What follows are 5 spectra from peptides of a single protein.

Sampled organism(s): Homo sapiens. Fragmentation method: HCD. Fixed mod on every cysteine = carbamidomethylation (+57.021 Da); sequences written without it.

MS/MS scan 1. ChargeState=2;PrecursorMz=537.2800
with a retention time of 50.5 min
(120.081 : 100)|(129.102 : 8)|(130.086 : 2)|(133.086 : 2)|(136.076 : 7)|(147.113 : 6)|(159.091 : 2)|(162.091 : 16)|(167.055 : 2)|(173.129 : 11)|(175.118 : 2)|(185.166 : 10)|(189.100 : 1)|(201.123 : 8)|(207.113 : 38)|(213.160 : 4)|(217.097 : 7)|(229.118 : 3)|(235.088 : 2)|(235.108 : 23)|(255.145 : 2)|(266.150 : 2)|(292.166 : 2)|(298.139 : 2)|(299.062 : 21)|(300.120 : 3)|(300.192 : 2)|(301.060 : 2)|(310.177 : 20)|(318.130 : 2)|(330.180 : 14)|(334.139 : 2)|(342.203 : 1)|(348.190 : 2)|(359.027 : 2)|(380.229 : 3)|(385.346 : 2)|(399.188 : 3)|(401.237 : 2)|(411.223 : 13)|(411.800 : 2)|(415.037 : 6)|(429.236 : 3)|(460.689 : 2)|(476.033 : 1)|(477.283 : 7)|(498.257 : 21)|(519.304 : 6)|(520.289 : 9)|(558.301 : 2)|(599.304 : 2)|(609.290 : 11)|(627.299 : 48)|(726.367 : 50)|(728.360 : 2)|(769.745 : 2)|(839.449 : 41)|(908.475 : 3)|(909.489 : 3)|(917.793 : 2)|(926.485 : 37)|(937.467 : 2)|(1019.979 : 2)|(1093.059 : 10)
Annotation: 147.113 y1+ +K; 310.177 y2+ +Y; 411.223 y3+ +T; 498.257 y4+ +S; 627.299 y5+ +E; 726.367 y6+ +V; 839.449 y7+ +L; 926.485 y8+ +S; 235.108 b2+ +FS; 348.190 b3+ +L; 129.102 y1-H2O+; 130.086 y1-NH3+; 292.166 y2-H2O+; 609.290 y5-H2O+; 908.475 y8-H2O+; 217.097 b2-H2O+; 330.180 b3-H2O+; 207.113 a2+; 173.129 internal SL-CO; 185.166 internal LV-CO; 201.123 internal SL; 213.160 internal LV; 229.118 internal VE; 300.120 internal EST-H2O; 300.192 internal SLV; 318.130 internal EST; 342.203 internal LVE; 429.236 internal SLVE; 120.081 imm F; 136.076 imm Y
Rank 1: FSLVESTYK (99%)

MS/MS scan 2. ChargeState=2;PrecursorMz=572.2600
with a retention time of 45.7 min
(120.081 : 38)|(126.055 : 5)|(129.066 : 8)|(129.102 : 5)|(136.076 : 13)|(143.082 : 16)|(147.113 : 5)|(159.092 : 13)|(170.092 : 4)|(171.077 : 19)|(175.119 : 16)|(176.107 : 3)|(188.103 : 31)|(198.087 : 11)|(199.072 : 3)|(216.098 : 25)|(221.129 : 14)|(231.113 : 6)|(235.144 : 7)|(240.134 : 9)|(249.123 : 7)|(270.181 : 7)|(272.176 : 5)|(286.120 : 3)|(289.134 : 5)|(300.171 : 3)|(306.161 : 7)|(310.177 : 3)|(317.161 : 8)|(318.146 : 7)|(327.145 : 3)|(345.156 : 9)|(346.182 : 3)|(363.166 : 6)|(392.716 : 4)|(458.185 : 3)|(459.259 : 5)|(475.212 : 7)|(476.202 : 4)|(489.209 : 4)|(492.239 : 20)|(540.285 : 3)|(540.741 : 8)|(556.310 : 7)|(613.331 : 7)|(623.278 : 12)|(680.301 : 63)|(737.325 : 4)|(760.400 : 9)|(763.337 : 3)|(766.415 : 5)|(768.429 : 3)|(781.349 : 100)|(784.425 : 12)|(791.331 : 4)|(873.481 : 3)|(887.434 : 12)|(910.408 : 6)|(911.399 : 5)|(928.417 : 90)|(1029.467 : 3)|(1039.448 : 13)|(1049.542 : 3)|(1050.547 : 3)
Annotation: 175.119 y1+ +R; 306.161 y2+ +M; 492.239 y3+ +W; 623.278 y4+ +M; 680.301 y5+ +G; 781.349 y6+ +T; 928.417 y7+ +F; 1029.467 y8+ +T; 216.098 b2+ +NT; 363.166 b3+ +F; 289.134 y2-NH3+; 475.212 y3-NH3+; 763.337 y6-H2O+; 910.408 y7-H2O+; 911.399 y7-NH3+; 198.087 b2-H2O+; 199.072 b2-NH3+; 345.156 b3-H2O+; 188.103 a2+; 221.129 internal TF-CO; 231.113 internal TF-H2O; 249.123 internal TF; 120.081 imm F; 159.092 imm W
Rank 1: NTFTGMWMR (99%)

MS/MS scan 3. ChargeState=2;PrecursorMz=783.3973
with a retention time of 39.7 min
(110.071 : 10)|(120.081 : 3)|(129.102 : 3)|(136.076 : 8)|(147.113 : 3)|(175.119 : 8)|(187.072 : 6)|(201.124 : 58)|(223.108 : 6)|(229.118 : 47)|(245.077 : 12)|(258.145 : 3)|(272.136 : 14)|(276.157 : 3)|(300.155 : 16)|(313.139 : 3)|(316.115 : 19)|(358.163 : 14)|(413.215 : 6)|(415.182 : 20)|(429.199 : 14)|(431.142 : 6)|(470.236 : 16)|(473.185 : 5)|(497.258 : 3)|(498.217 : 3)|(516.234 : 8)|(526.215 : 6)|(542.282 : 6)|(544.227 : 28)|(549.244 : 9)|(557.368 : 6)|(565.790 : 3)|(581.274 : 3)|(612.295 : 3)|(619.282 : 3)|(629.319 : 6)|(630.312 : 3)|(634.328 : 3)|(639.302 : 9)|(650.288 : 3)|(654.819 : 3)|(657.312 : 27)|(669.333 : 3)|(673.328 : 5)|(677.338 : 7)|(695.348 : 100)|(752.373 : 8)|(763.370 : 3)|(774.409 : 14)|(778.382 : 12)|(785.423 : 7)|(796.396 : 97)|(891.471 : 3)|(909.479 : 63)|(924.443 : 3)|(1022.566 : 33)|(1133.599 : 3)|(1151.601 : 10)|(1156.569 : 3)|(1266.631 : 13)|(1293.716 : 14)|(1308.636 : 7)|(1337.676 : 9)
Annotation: 147.113 y1+ +K; 276.157 y2+ +E; 413.215 y3+ +H; 470.236 y4+ +G; 695.348 y6+ +PQ; 796.396 y7+ +T; 909.479 y8+ +I; 1022.566 y9+ +L; 1151.601 y10+ +E; 1266.631 y11+ +D; 1337.676 y12+ +A; 669.333 y12++; 229.118 b2+ +DL; 300.155 b3+ +A; 415.182 b4+ +D; 544.227 b5+ +E; 657.312 b6+ +L; 129.102 y1-H2O+; 258.145 y2-H2O+; 581.274 y5-NH3+; 677.338 y6-H2O+; 778.382 y7-H2O+; 891.471 y8-H2O+; 1133.599 y10-H2O+; 526.215 b5-H2O+; 639.302 b6-H2O+; 752.373 b7-H2O+; 201.124 a2+; 516.234 a5+; 629.319 a6+; 187.072 internal AD; 245.077 internal DE; 316.115 internal ADE; 358.163 internal DEL; 429.199 internal LADE; 549.244 internal PQGHE; 110.071 imm H
Rank 1: DLADELITPQGHEK (99%)

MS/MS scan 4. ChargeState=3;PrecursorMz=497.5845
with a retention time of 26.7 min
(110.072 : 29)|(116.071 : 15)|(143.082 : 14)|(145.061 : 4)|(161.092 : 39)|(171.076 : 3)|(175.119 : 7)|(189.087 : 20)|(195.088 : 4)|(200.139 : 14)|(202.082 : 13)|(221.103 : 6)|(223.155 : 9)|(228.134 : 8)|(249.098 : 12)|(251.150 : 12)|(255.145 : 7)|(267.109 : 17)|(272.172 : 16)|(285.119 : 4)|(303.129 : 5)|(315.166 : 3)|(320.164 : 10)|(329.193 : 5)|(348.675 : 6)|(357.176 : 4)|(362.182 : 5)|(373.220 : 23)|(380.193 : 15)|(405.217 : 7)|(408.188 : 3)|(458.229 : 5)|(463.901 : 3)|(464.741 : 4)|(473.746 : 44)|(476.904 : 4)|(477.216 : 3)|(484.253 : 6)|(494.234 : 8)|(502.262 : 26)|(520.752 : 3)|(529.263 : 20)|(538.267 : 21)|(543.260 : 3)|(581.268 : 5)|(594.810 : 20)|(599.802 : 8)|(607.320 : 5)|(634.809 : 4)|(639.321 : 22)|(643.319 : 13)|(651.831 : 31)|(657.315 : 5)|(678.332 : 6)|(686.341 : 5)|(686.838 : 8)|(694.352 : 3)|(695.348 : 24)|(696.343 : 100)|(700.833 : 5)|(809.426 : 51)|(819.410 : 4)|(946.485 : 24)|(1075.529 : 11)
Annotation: 175.119 y1+ +R; 272.172 y2+ +P; 373.220 y3+ +T; 502.262 y4+ +E; 639.321 y5+ +H; 320.164 y5++; 696.343 y6+ +G; 348.675 y6++; 809.426 y7+ +L; 405.217 y7++; 946.485 y8+ +H; 473.746 y8++; 1075.529 y9+ +E; 538.267 y9++; 594.810 y10++ +L; 651.831 y11++ +N; 695.348 y12++ +S; 463.901 y12+++; 189.087 b2+ +TS; 303.129 b3+ +N; 255.145 y2-NH3+; 484.253 y4-H2O+; 678.332 y6-H2O+; 464.741 y8-H2O++; 529.263 y9-H2O++; 643.319 y11-NH3++; 686.341 y12-H2O++; 686.838 y12-NH3++; 171.076 b2-H2O+; 285.119 b3-H2O+; 161.092 a2+; 195.088 internal GH; 200.139 internal NL-CO; 202.082 internal SN; 223.155 internal HL-CO; 228.134 internal NL; 249.098 internal EH-H2O; 251.150 internal HL; 267.109 internal EH; 315.166 internal SNL; 357.176 internal NLE; 362.182 internal LEH-H2O; 380.193 internal LEH; 494.234 internal NLEH; 110.072 imm H
Rank 1: TSNLEHLGHETPR (99%)

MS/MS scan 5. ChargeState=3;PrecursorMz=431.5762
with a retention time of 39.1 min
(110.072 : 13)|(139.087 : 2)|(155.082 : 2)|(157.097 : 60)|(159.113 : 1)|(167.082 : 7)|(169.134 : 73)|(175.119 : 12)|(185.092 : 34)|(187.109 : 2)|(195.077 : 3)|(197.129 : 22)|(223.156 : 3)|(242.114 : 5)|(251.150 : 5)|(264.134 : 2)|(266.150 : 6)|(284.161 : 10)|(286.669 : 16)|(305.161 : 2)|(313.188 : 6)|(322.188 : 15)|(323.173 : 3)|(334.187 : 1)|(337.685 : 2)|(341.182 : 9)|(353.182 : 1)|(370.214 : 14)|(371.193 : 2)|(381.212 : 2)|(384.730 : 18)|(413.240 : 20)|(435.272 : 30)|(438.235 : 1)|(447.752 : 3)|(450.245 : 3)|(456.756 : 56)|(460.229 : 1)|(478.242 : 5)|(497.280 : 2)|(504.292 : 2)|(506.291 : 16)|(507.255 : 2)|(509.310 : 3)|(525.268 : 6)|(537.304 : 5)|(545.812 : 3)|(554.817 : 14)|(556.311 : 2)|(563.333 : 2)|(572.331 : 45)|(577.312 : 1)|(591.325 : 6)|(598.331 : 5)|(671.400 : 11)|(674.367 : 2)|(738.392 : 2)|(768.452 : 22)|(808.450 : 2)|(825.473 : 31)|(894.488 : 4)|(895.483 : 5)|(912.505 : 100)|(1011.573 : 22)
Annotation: 175.119 y1+ +R; 322.188 y2+ +F; 435.272 y3+ +L; 572.331 y4+ +H; 286.669 y4++; 671.400 y5+ +V; 768.452 y6+ +P; 384.730 y6++; 825.473 y7+ +G; 413.240 y7++; 912.505 y8+ +S; 456.756 y8++; 1011.573 y9+ +V; 506.291 y9++; 554.817 y10++ +P; 370.214 y10+++; 598.331 y11++ +S; 185.092 b2+ +PS; 381.212 b4+ +PV; 525.268 b6+ +SG; 305.161 y2-NH3+; 808.450 y7-NH3+; 894.488 y8-H2O+; 895.483 y8-NH3+; 447.752 y8-H2O++; 545.812 y10-H2O++; 167.082 b2-H2O+; 264.134 b3-H2O+; 507.255 b6-H2O+; 157.097 a2+; 155.082 internal GP; 159.113 internal VS-CO; 169.134 internal PV-CO; 187.109 internal VS; 197.129 internal PV; 223.156 internal HL-CO; 242.114 internal SGP; 251.150 internal HL; 266.150 internal SPV-H2O; 284.161 internal SPV; 334.187 internal PVH; 341.182 internal PVSG; 371.193 internal SPVS; 438.235 internal PVSGP; 537.304 internal PVSGPV; 110.072 imm H
Rank 1: PSPVSGPVHLFR (99%)

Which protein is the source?
N-acetylglucosamine-1-phosphotransferase subunit gamma (GNPTG, Q9UJJ9).

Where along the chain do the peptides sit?
PSPVSGPVHLFR (55-66), FSLVESTYK (72-80), NTFTGMWMR (116-124), DLADELITPQGHEK (194-207), TSNLEHLGHETPR (276-288).

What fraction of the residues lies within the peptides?
Residue count: 57 covered of 305 total (19%).